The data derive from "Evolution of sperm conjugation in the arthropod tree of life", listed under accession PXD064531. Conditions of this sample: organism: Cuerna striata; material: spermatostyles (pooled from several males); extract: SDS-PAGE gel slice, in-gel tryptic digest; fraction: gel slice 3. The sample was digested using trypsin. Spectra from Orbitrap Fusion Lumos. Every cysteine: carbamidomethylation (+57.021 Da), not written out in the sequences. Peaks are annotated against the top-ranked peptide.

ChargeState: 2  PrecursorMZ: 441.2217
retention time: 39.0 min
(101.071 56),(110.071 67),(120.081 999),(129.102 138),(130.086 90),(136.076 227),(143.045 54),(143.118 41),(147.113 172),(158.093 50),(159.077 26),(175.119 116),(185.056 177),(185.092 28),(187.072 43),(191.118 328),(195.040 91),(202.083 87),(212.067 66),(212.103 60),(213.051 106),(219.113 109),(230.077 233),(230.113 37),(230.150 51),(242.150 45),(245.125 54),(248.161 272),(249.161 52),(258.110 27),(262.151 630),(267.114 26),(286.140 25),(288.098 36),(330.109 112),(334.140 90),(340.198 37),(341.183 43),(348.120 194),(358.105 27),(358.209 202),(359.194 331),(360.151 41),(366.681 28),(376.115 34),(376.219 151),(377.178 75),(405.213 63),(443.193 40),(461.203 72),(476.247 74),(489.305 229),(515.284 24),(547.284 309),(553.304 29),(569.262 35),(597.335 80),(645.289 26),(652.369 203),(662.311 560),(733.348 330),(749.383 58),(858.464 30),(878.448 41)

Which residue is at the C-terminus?
It is lysine (K).

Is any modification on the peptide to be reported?
None to report.

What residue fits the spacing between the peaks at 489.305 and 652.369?
The spacing comes out at 163.064. That corresponds to tyrosine (Y), residue mass 163.063.

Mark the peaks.
y(1) +K = 147.113, y(2) +T = 248.161, y(3) +Q = 376.219, y(4) +L = 489.305, y(5) +Y = 652.369, b(2) +DN = 230.077, y(1)-H2O = 129.102, y(1)-NH3 = 130.086, y(2)-H2O = 230.150, y(3)-H2O = 358.209, y(3)-NH3 = 359.194, y(6)-NH3 = 749.383, b(2)-H2O = 212.067, b(2)-NH3 = 213.051, b(3)-NH3 = 376.115, a(2) = 202.083, internal YLQ = 405.213, immonium Q = 101.071, immonium Y = 136.076

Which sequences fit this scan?
1. DNYLQTK 99%
Further peaks fit a co-eluting peptide: FADAVDSR (2+, m/z 440.71): y(1) = 175.119, b(2) = 219.113, y(2) = 262.151, b(3) = 334.140, y(3) = 377.178, y(4) = 476.247, y(5) = 547.284, y(6) = 662.311, y(7) = 733.348